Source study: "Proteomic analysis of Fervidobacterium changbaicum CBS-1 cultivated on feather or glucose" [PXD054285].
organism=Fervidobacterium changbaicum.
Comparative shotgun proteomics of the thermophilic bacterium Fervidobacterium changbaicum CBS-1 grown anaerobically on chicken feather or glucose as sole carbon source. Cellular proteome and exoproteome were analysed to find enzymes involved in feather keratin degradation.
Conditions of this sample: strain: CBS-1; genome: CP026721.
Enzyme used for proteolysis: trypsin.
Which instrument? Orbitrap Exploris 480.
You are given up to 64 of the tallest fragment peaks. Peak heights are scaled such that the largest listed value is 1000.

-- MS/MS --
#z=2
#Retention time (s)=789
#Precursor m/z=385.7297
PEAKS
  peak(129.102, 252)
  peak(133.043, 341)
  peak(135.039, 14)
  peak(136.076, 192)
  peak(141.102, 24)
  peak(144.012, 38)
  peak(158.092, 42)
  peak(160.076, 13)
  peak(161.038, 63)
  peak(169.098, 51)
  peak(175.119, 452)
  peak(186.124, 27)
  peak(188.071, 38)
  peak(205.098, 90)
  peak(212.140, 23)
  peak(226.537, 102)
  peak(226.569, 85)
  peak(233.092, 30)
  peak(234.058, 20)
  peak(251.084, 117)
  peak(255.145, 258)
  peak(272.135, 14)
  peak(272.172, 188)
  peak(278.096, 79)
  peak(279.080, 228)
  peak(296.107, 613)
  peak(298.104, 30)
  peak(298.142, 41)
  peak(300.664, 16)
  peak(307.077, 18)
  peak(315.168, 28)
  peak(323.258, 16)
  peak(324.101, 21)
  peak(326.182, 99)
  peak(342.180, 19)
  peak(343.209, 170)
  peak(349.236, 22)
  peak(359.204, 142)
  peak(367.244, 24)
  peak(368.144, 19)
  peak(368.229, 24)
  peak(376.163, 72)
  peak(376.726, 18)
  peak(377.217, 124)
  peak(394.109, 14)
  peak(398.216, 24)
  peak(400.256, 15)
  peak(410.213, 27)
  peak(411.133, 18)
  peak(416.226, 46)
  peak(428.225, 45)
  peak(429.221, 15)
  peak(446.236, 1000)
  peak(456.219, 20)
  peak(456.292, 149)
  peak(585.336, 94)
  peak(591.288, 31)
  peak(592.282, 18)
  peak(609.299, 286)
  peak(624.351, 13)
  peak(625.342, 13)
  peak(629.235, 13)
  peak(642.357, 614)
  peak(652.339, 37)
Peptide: KGEIPAR - 0.95
PTMs: none; Elemental formula: C33H59N11O10; Taxon: Fervidobacterium changbaicum; Precursor neutral mass: 769.445 Da
Identified fragments: y1-17 158.092 | b2-17 169.098 | y1 175.119 | b2 186.124 | b3-17 298.142 | b3 315.168 | y3-17 326.182 | y3 343.209 | precursor-18^2 376.726 | precursor-17^2 377.217 | y4 456.292 | y5 585.336 | y6-18 624.351 | y6 642.357